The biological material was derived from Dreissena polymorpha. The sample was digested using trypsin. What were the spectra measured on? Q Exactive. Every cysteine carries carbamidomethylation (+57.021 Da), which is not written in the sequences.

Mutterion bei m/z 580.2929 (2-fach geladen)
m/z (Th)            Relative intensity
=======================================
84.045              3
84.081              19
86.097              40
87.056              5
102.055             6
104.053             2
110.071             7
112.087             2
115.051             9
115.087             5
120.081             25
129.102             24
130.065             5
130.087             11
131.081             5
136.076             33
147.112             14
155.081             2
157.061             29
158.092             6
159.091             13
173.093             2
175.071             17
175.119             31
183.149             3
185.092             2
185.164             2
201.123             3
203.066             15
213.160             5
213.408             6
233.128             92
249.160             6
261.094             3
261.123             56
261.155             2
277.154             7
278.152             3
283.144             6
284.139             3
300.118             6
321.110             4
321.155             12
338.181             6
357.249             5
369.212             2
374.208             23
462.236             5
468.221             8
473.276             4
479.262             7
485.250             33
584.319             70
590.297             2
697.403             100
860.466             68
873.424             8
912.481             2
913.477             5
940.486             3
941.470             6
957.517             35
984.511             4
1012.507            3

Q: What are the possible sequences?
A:
* SDPYLVFYR, high

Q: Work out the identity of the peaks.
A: 86.10 is Imm-L/I; 112.09 is Imm-R-NH3; 120.08 is Imm-F; 136.08 is Imm-Y; 158.09 is y1-NH3; 175.07 is a2; 175.12 is y1; 185.16 is int(LV-CO); 203.07 is b2; 213.16 is int(LV); 233.13 is int(PY-CO); 249.16 is int(YL-CO); 261.12 is int(PY); 277.15 is int(YL); 300.12 is b3; 321.16 is y2-NH3; 338.18 is y2; 374.21 is int(PYL); 468.22 is y3-NH3; 473.28 is int(PYLV); 479.26 is y7(2+); 485.25 is y3; 584.32 is y4; 697.40 is y5; 860.47 is y6; 940.49 is y7-NH3; 957.52 is y7

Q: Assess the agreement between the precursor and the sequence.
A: The error is +0.2 ppm, given a calculated m/z of 580.2928.

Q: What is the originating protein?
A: C2 domain-containing protein (DPMN_004836, A0A9D4MSB7), residues 143 to 151.